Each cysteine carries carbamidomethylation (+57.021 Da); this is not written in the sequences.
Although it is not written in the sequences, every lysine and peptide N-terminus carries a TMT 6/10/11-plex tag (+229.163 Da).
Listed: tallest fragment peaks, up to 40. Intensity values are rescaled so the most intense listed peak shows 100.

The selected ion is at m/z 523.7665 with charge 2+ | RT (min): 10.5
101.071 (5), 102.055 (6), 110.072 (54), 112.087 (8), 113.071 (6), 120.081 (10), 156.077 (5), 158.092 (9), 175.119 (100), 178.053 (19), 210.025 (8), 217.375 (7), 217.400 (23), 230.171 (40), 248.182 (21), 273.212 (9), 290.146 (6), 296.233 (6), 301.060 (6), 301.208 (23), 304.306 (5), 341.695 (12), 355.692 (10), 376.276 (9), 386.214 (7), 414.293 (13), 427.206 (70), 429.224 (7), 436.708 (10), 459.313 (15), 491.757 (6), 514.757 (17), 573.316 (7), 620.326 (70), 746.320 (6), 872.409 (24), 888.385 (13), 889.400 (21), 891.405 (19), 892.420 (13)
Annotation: 175.12 -> y1 +R | 290.15 -> y2 +D | 427.21 -> y3 +H | 746.32 -> y6 +FGD | 301.21 -> b1 +A | 620.33 -> b4 +FGD | 872.41 -> b6 +HD | 436.71 -> b6^2 | 158.09 -> y1-NH3 | 273.21 -> a1 | 514.76 -> precursor-H2O^2 | 110.07 -> immonium H | 112.09 -> immonium R-NH3 | 120.08 -> immonium F | 230.17 -> intact tag
Peptide call: AFGDHDR
Conf.: 0.85
Alternative assignments: none of these, probability 0.15
Theoretical neutral mass: 1045.5144 Da
Precursor error: +3.9 ppm
Cleavages seen: 4 of 6
Protein match: Peptidylglycine alpha-amidating monooxygenase (Pam, P14925)
Protein positions: 897-903
Stretches of unproven order: F2-D4

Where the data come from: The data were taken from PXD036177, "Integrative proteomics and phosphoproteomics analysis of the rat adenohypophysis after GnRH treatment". Sample origin: Rattus norvegicus. Sample details: material: adenohypophysis; multiplexed conditions: negative control and GnRH (gonadorelin) treated. Protease for the digest: trypsin. Peptides were fragmented with HCD and the spectra were recorded on Q Exactive HF.